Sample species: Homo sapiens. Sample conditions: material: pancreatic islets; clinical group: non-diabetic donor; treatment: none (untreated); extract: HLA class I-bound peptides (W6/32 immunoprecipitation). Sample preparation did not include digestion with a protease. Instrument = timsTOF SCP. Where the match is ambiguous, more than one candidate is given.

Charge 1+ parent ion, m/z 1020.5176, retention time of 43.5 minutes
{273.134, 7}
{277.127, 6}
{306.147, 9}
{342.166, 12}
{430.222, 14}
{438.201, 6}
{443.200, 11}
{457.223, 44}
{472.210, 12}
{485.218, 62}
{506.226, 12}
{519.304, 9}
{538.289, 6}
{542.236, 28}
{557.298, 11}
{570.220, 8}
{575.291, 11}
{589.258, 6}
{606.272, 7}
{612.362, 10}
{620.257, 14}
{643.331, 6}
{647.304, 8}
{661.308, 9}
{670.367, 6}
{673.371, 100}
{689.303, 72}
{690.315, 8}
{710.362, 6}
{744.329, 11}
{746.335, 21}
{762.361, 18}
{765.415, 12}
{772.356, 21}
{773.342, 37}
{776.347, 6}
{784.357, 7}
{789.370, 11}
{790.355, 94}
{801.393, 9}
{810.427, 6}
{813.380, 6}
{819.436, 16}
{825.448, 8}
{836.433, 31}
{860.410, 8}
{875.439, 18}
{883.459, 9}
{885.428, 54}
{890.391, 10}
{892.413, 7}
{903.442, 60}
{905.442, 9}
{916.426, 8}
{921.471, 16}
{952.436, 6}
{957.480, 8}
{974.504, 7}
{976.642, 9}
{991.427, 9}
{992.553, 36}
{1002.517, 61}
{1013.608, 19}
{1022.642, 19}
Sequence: SPYHGFTIV
Probability: 99%
Modifications: none
Intensity explained: 58%
Bond coverage: 7 of 8
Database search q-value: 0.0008
From protein: mRNA-decapping enzyme 1A (DCP1A, Q9NPI6)
Residues: 62-70
Species: Homo sapiens
Interpreted peaks:
{273.134, 7} = unassigned
{277.127, 6} = unassigned
{306.147, 9} = internal GFT
{342.166, 12} = unassigned
{430.222, 14} = unassigned
{438.201, 6} = unassigned
{443.200, 11} = internal HGFT
{457.223, 44} = a4
{472.210, 12} = unassigned
{485.218, 62} = b4
{506.226, 12} = unassigned
{519.304, 9} = unassigned
{538.289, 6} = unassigned
{542.236, 28} = b5
{557.298, 11} = unassigned
{570.220, 8} = unassigned
{575.291, 11} = unassigned
{589.258, 6} = unassigned
{606.272, 7} = unassigned
{612.362, 10} = unassigned
{620.257, 14} = unassigned
{643.331, 6} = unassigned
{647.304, 8} = unassigned
{661.308, 9} = a6
{670.367, 6} = unassigned
{673.371, 100} = y6
{689.303, 72} = b6
{690.315, 8} = b6 M+1
{710.362, 6} = unassigned
{744.329, 11} = unassigned
{746.335, 21} = unassigned
{762.361, 18} = a7
{765.415, 12} = unassigned
{772.356, 21} = b7-H2O
{773.342, 37} = unassigned
{776.347, 6} = unassigned
{784.357, 7} = unassigned
{789.370, 11} = unassigned
{790.355, 94} = b7
{801.393, 9} = unassigned
{810.427, 6} = unassigned
{813.380, 6} = unassigned
{819.436, 16} = unassigned
{825.448, 8} = unassigned
{836.433, 31} = y7
{860.410, 8} = unassigned
{875.439, 18} = a8
{883.459, 9} = unassigned
{885.428, 54} = b8-H2O
{890.391, 10} = unassigned
{892.413, 7} = unassigned
{903.442, 60} = b8
{905.442, 9} = unassigned
{916.426, 8} = unassigned
{921.471, 16} = unassigned
{952.436, 6} = unassigned
{957.480, 8} = unassigned
{974.504, 7} = unassigned
{976.642, 9} = unassigned
{991.427, 9} = unassigned
{992.553, 36} = unassigned
{1002.517, 61} = p-H2O
{1013.608, 19} = unassigned
{1022.642, 19} = unassigned